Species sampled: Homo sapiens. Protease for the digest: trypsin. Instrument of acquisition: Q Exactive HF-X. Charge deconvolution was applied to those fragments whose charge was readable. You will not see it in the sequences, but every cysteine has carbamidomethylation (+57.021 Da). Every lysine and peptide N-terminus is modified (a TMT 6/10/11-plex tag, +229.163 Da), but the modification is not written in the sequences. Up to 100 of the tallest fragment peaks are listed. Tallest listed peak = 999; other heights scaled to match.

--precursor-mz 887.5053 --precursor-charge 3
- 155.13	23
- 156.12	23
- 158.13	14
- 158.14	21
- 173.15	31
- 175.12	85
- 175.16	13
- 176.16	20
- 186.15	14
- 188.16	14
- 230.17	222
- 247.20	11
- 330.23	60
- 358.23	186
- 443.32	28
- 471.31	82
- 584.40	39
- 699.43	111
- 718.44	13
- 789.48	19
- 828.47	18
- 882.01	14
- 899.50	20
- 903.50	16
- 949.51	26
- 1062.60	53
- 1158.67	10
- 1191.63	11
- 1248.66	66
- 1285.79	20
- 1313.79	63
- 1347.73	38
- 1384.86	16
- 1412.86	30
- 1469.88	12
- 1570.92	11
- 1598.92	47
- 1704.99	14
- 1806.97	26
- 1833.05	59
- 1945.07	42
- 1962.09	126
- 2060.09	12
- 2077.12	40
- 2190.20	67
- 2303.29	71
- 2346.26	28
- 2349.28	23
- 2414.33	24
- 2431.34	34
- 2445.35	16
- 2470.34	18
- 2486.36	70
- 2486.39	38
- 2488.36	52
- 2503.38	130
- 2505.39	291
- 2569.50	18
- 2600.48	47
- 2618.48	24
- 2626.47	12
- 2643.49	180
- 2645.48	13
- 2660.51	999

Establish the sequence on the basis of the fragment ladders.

The 3+ precursor at m/z 887.5053 corresponds to a neutral mass of 2659.494 Da.

The y ladder begins at 19.018 (water plus a proton) and is read from the C-terminus:
y1 175.12: +156.10 = R
y(n) 718.44: +543.32 = a gap that fits K(+229.16) + W (order open)
y(n) 789.48: +71.04 = A
y(n) 949.51: +160.03 = C(+57.02)
y(n) 1062.60: +113.09 = L/I
y(n) 1191.63: +129.03 = E
y(n) 1248.66: +57.03 = G
y(n) 1347.73: +99.07 = V
y(n) 1704.99: +357.26 = K(+229.16)
y(n) 1833.05: +128.06 = a gap that fits Q, or A + G (order open)
y(n) 1962.09: +129.04 = E
y(n) 2077.12: +115.03 = D
y(n) 2190.20: +113.08 = L/I
y(n) 2303.29: +113.09 = L/I
Gap between the last y ion and the whole peptide (MH+): 357.21 = Q with the terminal +229.16

b series, reading in from the N-terminus, initial value a proton (1.007):
b1 358.23: +357.22 = Q with the terminal +229.16
b2 471.31: +113.08 = L/I
b3 584.40: +113.09 = L/I
b4 699.43: +115.03 = D
b5 828.47: +129.04 = E
b6 899.50: +71.03 = A
b8 1313.79: +414.29 = a gap that fits G + K(+229.16) (order open)
b9 1412.86: +99.07 = V
b10 1469.88: +57.02 = G
b11 1598.92: +129.04 = E
b(n) 2486.39: +887.47 = an unresolved gap
MH+ - H2O - last b ion: 156.10 = R

b 899.50 plus y 1704.99 differs from the neutral mass plus two protons by 57.02 = G

Partial sequence: QLLDEAGKVGELCA<gap 543.32>R. Each L may be isoleucine.

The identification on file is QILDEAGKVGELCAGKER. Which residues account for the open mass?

543.32 Da is GK(tmt)E, whose residues add up to 543.322.
Whole peptide: calculated 2659.494 Da, measured 2659.494.

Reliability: confident, 99%
Peak assignments: 175.12: y1; 230.17: tag ion; 330.23: a1; 358.23: b1; 443.32: a2; 471.31: b2; 584.40: b3; 699.43: b4; 718.44: y4; 789.48: y5; 828.47: b5; 899.50: b6; 949.51: y6; 1062.60: y7; 1191.63: y8; 1248.66: y9; 1285.79: a8; 1313.79: b8; 1347.73: y10; 1384.86: a9; 1412.86: b9; 1469.88: b10; 1570.92: a11; 1598.92: b11; 1704.99: y11; 1833.05: y13; 1945.07: y14-17; 1962.09: y14; 2060.09: y15-17; 2077.12: y15; 2190.20: y16; 2303.29: y17; 2486.39: b17; 2660.51: prec